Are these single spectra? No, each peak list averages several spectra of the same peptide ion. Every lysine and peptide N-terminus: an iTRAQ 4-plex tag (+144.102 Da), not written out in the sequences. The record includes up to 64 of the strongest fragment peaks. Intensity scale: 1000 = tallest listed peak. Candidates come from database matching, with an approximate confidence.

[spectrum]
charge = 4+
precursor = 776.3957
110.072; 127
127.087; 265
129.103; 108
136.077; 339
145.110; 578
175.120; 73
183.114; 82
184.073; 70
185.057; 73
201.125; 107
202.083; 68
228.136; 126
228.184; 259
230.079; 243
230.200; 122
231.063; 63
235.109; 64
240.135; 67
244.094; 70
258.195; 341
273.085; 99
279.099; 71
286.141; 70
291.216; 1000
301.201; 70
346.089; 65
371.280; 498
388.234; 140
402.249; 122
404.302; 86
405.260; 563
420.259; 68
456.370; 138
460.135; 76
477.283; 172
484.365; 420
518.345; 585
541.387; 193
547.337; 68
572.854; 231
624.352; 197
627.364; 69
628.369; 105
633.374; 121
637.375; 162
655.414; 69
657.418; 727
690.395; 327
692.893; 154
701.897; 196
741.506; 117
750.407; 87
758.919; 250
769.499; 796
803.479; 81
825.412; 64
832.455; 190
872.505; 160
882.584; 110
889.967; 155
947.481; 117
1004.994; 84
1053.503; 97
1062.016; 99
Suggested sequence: LLLGDLLNDDDFNEEKS(ph)LGDLNK
Est. probability: 0.99
Modifications: phosphorylation on S17 | Elemental formula: C124[13C]9H217N31[15N]3O48P | Bond coverage: 12 of 22 | Order not shown by the fragments: D5-L6, N8-S17
Marked peaks: y1 at 291.216, b6 at 769.499, y3 at 518.345, whole tag at 145.110, y2 at 405.260, b2 at 371.280, b3 at 484.365, b1 at 258.195, y5 at 690.395, y11-H3PO4 2+ at 758.919, int. ND at 230.079, y8-H3PO4 2+ at 572.854, y10-H3PO4 2+ at 701.897, b4 at 541.387, y12-H3PO4 2+ at 832.455, y9-H3PO4 2+ at 637.375, y7-H3PO4 at 872.505, y13-H3PO4 2+ at 889.967, y2-NH3 at 388.234, a3 at 456.370, int. LN at 228.136, a1 at 230.200, int. EK at 402.249, y4 at 633.374, a6 at 741.506, y14-H3PO4 2+ at 947.481, b7 at 882.584, y16-H3PO4 2+ at 1062.016, y15-H3PO4 2+ at 1004.994, y6 at 803.479, int. NDDD at 460.135, int. LGD at 286.141, int. NE at 244.094, int. ND-CO at 202.083, int. DDD at 346.089, int. DD at 231.063

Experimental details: Sample origin: Plasmodium falciparum. Fragmentation method: HCD.